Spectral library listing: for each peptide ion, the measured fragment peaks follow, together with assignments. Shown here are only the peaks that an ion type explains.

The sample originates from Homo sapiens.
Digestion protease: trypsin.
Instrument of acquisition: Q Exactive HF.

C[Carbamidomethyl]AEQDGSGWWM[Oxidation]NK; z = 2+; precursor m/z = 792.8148
129.102 (53) [y1-H2O]
133.043 (33) [a1]
147.113 (29) [y1]
204.080 (96) [a2]
232.075 (100) [b2]
240.099 (19) [internal EQ-H2O]
244.094 (13) [internal QD]
258.110 (17) [internal EQ]
261.156 (36) [y2]
344.195 (14) [y3-CH4SO]
361.116 (69) [b3]
408.193 (39) [y3]
530.274 (13) [y4-CH4SO]
594.271 (45) [y4]
780.348 (15) [y5]
837.364 (17) [y6]
917.427 (14) [y8-CH4SO]
981.427 (31) [y8]
1032.457 (18) [y9-CH4SO]
1096.459 (31) [y9]
1224.503 (13) [y10]
Estimated probability: 0.98

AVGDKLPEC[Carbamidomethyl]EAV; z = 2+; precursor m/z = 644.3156
102.055 (11) [E immonium]
118.086 (19) [y1]
133.043 (14) [C(cam) immonium]
143.118 (100) [a2]
171.113 (45) [b2]
189.124 (23) [y2]
227.102 (6) [internal PE]
290.080 (11) [internal EC[Carbamidomethyl]]
361.116 (8) [internal C[Carbamidomethyl]EA]
387.131 (7) [internal PEC[Carbamidomethyl]]
516.174 (12) [internal PEC[Carbamidomethyl]E]
566.328 (8) [b6-H2O]
584.339 (18) [b6]
587.212 (8) [internal PEC[Carbamidomethyl]EA]
704.293 (13) [y6]
810.435 (12) [b8]
970.463 (6) [b9]
1117.515 (9) [y10]
1118.527 (11) [y10 isotope]
Estimated probability: 0.99

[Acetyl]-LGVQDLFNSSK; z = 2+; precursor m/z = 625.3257
101.071 (15) [Q immonium]
120.081 (31) [F immonium]
128.107 (47) [a1]
129.102 (26) [y1-H2O]
130.086 (14) [y1-NH3]
147.113 (14) [y1]
157.097 (6) [internal GV]
185.128 (20) [a2]
195.113 (73) [b2-H2O]
213.123 (100) [b2]
228.135 (7) [internal VQ]
234.146 (7) [y2]
244.094 (11) [internal QD]
284.198 (9) [a3]
294.182 (10) [b3-H2O]
312.192 (8) [b3]
321.176 (13) [y3]
435.218 (22) [y4]
460.728 (6) [y8-H2O(2+)]
555.275 (8) [b5]
582.288 (26) [y5]
695.369 (21) [y6]
810.398 (42) [y7]
920.450 (8) [y8-H2O]
921.429 (30) [y8-NH3]
938.458 (34) [y8]
1037.516 (15) [y9]
1094.542 (11) [y10]
Estimated probability: 0.85